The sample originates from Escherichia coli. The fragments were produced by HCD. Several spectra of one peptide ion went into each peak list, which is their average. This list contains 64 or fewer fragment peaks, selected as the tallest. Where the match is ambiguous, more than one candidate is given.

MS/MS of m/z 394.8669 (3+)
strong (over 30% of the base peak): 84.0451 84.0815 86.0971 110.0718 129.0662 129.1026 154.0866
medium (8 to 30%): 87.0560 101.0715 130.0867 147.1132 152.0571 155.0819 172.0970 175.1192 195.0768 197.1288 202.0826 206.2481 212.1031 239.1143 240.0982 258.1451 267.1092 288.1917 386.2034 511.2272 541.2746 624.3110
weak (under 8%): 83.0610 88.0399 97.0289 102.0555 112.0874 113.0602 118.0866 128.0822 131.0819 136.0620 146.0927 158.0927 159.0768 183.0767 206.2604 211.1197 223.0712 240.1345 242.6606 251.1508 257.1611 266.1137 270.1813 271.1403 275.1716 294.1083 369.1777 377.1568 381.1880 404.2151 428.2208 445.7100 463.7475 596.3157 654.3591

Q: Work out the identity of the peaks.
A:
147.1132 y1
275.1716 y2
404.2151 y3
541.2746 y4
271.1403 y4++
654.3591 y5
428.2208 y7++
129.1026 y1-H2O
130.0867 y1-NH3
257.1611 y2-H2O
258.1451 y2-NH3
386.2034 y3-H2O
239.1143 b2-H2O
240.0982 b2-NH3
511.2272 b5-H2O
624.3110 b6-H2O
381.1880 b7-H2O++
445.7100 b8-H2O++
101.0715 a1
84.0451 imm(E-H2O)
84.0815 imm(K-NH3)
86.0971 imm(L/I)
87.0560 imm(N)
102.0555 imm(E)
110.0718 imm(H)

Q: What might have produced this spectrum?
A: QQASNLHEQK
Reliability: high